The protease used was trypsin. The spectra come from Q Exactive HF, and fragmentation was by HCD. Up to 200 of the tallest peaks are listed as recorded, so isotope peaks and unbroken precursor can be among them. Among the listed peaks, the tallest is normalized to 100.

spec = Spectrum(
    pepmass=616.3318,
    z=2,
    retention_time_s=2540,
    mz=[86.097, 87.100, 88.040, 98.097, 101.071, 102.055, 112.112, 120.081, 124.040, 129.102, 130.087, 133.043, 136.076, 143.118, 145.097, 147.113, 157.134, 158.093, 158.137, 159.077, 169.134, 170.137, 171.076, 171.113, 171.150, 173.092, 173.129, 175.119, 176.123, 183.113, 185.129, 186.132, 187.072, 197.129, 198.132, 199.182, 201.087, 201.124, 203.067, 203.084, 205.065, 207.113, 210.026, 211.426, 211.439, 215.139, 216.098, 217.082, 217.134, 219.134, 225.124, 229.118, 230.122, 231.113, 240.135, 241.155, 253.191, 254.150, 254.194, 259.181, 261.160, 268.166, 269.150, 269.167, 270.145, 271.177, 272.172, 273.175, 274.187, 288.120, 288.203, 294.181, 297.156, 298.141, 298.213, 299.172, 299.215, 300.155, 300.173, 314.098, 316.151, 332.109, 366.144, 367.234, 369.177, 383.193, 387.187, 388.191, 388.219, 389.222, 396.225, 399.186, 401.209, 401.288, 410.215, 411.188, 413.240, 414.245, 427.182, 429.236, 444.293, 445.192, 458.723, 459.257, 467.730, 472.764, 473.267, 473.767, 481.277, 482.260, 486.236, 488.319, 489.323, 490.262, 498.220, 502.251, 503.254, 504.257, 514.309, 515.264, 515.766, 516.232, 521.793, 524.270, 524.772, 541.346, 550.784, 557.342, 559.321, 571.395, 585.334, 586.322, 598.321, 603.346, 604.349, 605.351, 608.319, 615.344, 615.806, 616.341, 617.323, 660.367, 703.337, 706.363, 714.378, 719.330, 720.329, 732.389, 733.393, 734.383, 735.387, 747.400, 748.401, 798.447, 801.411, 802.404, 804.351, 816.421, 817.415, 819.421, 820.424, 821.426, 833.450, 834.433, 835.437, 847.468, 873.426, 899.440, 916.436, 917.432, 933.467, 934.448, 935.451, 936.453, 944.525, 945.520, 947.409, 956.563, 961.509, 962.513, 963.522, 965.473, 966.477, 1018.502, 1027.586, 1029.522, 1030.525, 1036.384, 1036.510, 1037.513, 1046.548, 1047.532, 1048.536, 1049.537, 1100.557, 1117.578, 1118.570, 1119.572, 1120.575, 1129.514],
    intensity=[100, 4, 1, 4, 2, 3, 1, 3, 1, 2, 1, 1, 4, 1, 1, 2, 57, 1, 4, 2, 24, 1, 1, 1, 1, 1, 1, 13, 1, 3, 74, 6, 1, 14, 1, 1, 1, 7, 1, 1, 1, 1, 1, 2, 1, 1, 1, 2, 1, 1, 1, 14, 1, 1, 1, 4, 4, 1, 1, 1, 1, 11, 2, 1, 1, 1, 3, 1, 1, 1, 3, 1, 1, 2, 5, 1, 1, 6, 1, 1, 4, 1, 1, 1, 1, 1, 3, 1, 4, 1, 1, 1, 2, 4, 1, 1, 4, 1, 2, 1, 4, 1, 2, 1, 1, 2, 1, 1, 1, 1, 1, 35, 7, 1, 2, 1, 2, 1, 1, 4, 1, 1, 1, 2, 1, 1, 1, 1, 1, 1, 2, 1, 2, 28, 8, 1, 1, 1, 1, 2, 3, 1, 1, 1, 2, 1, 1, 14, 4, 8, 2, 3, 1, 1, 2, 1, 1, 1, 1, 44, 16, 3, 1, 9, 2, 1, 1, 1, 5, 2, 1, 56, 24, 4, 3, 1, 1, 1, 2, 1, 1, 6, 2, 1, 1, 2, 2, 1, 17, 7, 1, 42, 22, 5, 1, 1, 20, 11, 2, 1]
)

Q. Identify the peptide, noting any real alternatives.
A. IALDSEN[+0.9840]SLIR
ID confidence: 0.99

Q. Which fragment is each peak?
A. y1 175.119 | y2 288.203 | y3 401.288 | y4 488.319 | y5 603.346 | y6 732.389 | y7 819.421 | y7 2+ 410.215 | y8 934.448 | y8 2+ 467.730 | y9 1047.532 | y9 2+ 524.270 | y10 1118.570 | b2 185.129 | b3 298.213 | b4 413.240 | y1-NH3 158.093 | y2-NH3 271.177 | y5-H2O 585.334 | y5-NH3 586.322 | y6-H2O 714.378 | y7-H2O 801.411 | y7-H2O 2+ 401.209 | y8-H2O 916.436 | y8-H2O 2+ 458.723 | y9-H2O 1029.522 | y9-H2O 2+ 515.264 | y10-H2O 1100.557 | y10-H2O 2+ 550.784 | b5-H2O 482.260 | a2 157.134 | internal SL-CO 173.129 | internal SL-H2O 183.113 | internal SL 201.124 | internal DS 203.067 | internal SE 217.082 | internal LD 229.118 | internal LDS-H2O 298.141 | internal ALD 300.155 | internal DSE-H2O 314.098 | internal LDS 316.151 | internal DSE 332.109 | internal ALDS 387.187 | internal N[+0.9840]SLI 429.236 | internal LDSE 445.192 | imm(L/I) 86.097 | imm(D) 88.040 | imm(E) 102.055 | imm(L/I) iso1 87.100 | a2 iso1 158.137 | y1 iso1 176.123 | b2 iso1 186.132 | internal LD iso1 230.122 | b3 iso1 299.215 | internal ALDS iso1 388.191 | b4 iso1 414.245 | y4 iso1 489.323 | y9-H2O 2+ iso1 515.766 | y9 2+ iso1 524.772 | y5 iso1 604.349 | y5 iso2 605.351 | y6 iso1 733.393 | y7 iso1 820.424 | y7 iso2 821.426 | y8-H2O iso1 917.432 | y8 iso1 935.451 | y8 iso2 936.453 | y9-H2O iso1 1030.525 | y9 iso1 1048.536 | y9 iso2 1049.537 | y10 iso1 1119.572 | y10 iso2 1120.575

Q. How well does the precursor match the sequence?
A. Theoretical m/z = 616.3301, thus error = +2.8 ppm.

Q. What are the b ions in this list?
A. b2, b3 and b4.

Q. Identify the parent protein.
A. Sll1663 protein (sll1663, P72807), residues 139 to 149.

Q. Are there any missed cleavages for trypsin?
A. There are none.